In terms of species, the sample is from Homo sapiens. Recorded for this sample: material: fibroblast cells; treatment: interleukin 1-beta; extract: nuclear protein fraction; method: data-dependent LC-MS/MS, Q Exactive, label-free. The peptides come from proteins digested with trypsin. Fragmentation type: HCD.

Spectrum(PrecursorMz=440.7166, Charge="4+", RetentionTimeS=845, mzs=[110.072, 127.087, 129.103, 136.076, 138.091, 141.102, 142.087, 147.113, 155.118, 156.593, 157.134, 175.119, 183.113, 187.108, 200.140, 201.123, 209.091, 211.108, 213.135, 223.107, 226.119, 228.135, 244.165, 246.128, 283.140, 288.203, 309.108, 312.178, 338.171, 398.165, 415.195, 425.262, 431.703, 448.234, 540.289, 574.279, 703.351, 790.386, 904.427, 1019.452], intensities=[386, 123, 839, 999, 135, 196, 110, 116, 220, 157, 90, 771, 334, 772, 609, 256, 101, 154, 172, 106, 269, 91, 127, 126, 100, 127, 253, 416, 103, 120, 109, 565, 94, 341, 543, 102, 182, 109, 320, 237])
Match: NLDVGNKDGGSYDLHR, probability 99%
Mods: none; Precursor error: +5.0 ppm; Share of listed intensity explained: 55%; Protein: Extracellular sulfatase Sulf-1 (SULF1, Q8IWU6); Residues: 847-862; Species: Homo sapiens; Order not fixed by the main ion series: N1-L2, D3-N6
Fragment assignments:
110.072 → imm(H)
136.076 → imm(Y)
156.593 → y2(2+)
175.119 → y1
200.140 → a2
211.108 → b2-17
213.135 → y3(2+)
228.135 → b2
283.140 → y7(3+)
312.178 → y2
415.195 → GNKD internal
425.262 → y3
540.289 → y4
574.279 → y10(2+)
703.351 → y5
790.386 → y6
904.427 → y8
1019.452 → y9